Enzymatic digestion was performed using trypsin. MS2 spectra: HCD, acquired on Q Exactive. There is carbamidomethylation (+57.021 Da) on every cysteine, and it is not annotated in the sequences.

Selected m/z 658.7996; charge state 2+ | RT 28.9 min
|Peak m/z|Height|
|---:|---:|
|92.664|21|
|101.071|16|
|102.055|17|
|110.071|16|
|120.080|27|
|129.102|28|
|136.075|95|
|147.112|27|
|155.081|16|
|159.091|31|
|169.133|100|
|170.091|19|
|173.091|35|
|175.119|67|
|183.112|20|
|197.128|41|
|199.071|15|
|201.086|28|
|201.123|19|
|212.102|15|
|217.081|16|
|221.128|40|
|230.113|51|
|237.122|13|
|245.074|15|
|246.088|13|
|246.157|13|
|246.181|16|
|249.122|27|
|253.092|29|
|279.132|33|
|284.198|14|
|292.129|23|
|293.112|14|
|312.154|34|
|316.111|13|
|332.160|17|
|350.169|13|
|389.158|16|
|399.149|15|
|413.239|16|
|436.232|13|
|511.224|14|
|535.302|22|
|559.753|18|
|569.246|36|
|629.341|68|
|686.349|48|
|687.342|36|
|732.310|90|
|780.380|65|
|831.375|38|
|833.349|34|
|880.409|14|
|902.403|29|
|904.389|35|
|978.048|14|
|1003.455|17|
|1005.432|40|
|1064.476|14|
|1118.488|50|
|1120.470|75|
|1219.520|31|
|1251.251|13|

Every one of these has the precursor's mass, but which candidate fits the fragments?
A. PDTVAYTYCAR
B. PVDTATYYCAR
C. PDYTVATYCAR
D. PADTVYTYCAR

The answer is B, PVDTATYYCAR.

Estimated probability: 0.99
What each peak is: 169.133 a2, 136.075 imm. Y, 732.310 y5, 1120.470 y9, 175.119 y1, 197.128 b2, 1005.432 y8, 569.246 y4, 904.389 y7, 833.349 y6, 312.154 b3, 1219.520 y10, 389.158 y3-NH3, 246.157 y2